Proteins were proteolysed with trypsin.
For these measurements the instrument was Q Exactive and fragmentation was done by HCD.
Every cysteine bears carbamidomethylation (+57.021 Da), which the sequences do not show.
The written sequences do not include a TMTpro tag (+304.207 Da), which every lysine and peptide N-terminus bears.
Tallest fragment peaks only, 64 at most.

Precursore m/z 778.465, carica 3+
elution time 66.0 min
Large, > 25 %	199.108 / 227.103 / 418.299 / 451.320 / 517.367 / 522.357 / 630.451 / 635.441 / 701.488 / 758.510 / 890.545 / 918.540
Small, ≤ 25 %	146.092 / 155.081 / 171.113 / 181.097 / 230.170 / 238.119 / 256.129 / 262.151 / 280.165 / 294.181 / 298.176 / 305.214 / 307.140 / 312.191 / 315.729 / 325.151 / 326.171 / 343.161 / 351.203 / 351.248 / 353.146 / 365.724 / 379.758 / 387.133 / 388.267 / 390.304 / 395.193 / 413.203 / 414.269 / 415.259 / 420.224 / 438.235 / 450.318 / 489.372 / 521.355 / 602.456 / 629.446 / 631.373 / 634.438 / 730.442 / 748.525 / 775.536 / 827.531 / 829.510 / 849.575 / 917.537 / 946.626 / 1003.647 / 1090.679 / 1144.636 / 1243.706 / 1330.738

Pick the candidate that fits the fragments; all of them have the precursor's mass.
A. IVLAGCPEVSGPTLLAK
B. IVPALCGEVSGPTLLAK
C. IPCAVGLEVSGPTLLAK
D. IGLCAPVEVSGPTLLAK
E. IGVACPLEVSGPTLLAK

Answer: A
Counting the matched b and y ions gives 17 for A, 13 for B, 12 for C, 12 for D and 12 for E.

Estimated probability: 99%
Fragment matches: internal-GP 155.08 | internal-PT-CO 171.11 | internal-PT-H2O 181.10 | internal-PT 199.11 | internal-PE 227.10 | internal-GPT-H2O 238.12 | internal-GPT 256.13 | internal-PTL-H2O 294.18 | intact tag 305.21 | internal-PTL 312.19 | internal-PEV 326.17 | internal-SGPT 343.16 | internal-CPE 387.13 | a1 390.30 | internal-PEVS 413.20 | b1 418.30 | y1 451.32 | a2 489.37 | b2 517.37 | y2 522.36 | a3 602.46 | b3 630.45 | y3 635.44 | b4 701.49 | y4 748.53 | b5 758.51 | y5 849.58 | a6 890.55 | b6 918.54 | y6 946.63 | y7 1003.65 | y8 1090.68 | b8 1144.64 | b9 1243.71 | b10 1330.74